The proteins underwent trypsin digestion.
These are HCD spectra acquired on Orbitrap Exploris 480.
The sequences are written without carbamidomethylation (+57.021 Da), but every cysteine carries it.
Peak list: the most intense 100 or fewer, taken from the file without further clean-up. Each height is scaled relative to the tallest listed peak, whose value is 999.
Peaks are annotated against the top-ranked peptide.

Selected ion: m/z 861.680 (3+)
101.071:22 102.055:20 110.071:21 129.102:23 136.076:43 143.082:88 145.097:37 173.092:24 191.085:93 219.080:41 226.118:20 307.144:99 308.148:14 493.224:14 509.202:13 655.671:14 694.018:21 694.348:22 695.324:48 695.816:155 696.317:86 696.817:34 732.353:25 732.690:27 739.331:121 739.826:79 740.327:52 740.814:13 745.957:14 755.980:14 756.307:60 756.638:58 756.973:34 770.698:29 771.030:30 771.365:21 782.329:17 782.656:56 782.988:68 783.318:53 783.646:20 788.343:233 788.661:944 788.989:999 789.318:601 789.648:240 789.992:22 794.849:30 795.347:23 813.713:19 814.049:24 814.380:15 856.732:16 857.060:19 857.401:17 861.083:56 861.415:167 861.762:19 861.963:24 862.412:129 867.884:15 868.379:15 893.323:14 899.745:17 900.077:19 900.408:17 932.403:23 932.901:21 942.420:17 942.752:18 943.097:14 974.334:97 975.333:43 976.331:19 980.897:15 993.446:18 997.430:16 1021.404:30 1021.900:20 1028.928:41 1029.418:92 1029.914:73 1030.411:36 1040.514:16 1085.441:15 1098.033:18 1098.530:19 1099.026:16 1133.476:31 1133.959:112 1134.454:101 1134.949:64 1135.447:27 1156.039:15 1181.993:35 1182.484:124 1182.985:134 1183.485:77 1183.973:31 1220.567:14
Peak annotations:
y2 307.144
y4 509.202
y7 893.323
y11++ 695.816
y16++ 1021.404
y17++ 1085.441
y18++ 1133.959
y18+++ 756.307
y19++ 1182.484
y19+++ 788.661
b2 219.080
y1-H2O 129.102
b17-NH3++ 1028.928
a2 191.085
imm. Q 101.071
imm. E 102.055
imm. H 110.071
y2 M+1 308.148
y11++ M+1 696.317
y11++ M+2 696.817
y18+++ M+1 756.638
y18+++ M+2 756.973
y19+++ M+1 788.989
y19+++ M+2 789.318
y19+++ M+3 789.648
y16++ M+1 1021.900
y18++ M+1 1134.454
y18++ M+2 1134.949
y18++ M+3 1135.447
y19++ M+1 1182.985
y19++ M+2 1183.485
Peptide call: SMPPQCSCEDIRLN[Deamidated]SCHSDCK at M+1
Estimated probability: 85%
Other candidates: something else, 15%
PTMs: deamidation on N14
Formula: C99H160N32O39S5
Monoisotopic mass: 2581.0124 Da
Backbone bonds with an ion: 8 of 20
Residues the ladder does not order: S1-M2, C6-D10, I11-N14, S15-H17, S18-D19, C20-K21